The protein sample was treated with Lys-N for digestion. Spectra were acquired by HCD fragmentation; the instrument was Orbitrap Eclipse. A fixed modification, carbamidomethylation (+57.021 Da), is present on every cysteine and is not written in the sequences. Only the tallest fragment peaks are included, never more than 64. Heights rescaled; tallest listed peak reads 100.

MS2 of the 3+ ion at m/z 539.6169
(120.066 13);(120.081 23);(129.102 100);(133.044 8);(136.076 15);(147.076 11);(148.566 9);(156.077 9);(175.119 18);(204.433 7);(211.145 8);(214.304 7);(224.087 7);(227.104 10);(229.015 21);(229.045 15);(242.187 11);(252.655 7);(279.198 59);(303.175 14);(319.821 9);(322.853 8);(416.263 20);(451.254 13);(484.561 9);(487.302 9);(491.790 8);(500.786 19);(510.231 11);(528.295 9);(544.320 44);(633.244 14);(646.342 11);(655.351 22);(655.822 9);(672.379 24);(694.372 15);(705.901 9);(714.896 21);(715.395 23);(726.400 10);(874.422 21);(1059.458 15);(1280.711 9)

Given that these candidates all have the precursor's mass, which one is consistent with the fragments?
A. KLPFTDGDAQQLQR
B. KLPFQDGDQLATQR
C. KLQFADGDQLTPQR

A

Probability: 99%
Peak identities: 120.081 = immonium F; 175.119 = y1; 242.187 = b2; 303.175 = y2; 416.263 = y3; 544.320 = y4; 655.351 = y5-NH3; 672.379 = y5